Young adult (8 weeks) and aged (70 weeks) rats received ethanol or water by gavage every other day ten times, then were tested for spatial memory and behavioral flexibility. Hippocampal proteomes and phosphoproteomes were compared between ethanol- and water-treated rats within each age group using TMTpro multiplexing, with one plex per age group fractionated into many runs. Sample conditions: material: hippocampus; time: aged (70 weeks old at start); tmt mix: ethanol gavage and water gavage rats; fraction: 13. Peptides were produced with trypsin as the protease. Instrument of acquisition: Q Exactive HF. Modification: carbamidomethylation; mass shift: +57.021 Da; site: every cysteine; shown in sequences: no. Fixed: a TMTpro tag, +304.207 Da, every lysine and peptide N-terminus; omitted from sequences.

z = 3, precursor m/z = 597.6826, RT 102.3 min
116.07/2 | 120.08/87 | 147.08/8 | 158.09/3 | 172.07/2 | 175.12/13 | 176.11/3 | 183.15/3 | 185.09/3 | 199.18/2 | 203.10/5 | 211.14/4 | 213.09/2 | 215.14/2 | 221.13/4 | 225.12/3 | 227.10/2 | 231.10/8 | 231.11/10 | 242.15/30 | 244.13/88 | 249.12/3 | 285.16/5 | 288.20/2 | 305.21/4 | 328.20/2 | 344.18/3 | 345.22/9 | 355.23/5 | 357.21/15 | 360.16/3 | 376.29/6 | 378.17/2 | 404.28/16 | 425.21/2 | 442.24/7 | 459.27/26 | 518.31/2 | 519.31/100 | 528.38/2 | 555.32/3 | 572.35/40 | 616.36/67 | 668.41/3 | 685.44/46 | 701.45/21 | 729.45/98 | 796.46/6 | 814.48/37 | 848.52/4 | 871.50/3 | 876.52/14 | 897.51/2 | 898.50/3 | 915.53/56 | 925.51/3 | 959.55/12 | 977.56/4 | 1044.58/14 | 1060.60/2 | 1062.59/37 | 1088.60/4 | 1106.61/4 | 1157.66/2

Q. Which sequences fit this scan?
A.
#1 VDPLFTELLNGIR 99%

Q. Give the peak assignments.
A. 519.31 is b2+ | 729.45 is b4+ | 120.08 is F immonium | 616.36 is b3+ | 915.53 is y8+ | 685.44 is y6+ | 572.35 is y5+ | 814.48 is y7+ | 1062.59 is y9+ | 459.27 is y4+ | 701.45 is a4+ | 404.28 is b1+ | 1044.58 is y9-H2O+ | 876.52 is b5+ | 175.12 is y1+ | 959.55 is b6-H2O+ | 231.11 is int(FT-H2O) | 345.22 is y3+ | 231.10 is int(TE) | 442.24 is y4-NH3+ | 376.29 is a1+ | 796.46 is y7-H2O+ | 203.10 is int(TE-CO) | 285.16 is int(LNG) | 1106.61 is b7+ | 1088.60 is b7-H2O+ | 977.56 is b6+ | 221.13 is int(FT-CO) | 305.21 is whole tag | 848.52 is a5+ | 211.14 is int(PL) | 555.32 is y5-NH3+ | 360.16 is int(FTE-H2O) | 183.15 is int(PL-CO) | 249.12 is int(FT) | 158.09 is y1-NH3+ | 185.09 is int(DP-CO) | 898.50 is y8-NH3+ | 344.18 is int(TEL) | 668.41 is y6-NH3+ | 328.20 is y3-NH3+ | 897.51 is y8-H2O+ | 213.09 is int(DP) | 172.07 is int(NG) | 288.20 is y2+ | 1157.66 is y10-H2O+ | 378.17 is int(FTE)

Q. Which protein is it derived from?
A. Stalled ribosome sensor GCN1 (Gcn1, F1LRI5), residues 2381 to 2393; it is shared, with other genes numbering 1.

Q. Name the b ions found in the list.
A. b1, b2, b3, b4, b5, b6 and b7.

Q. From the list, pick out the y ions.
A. y1, y2, y3, y4, y5, y6, y7, y8 and y9.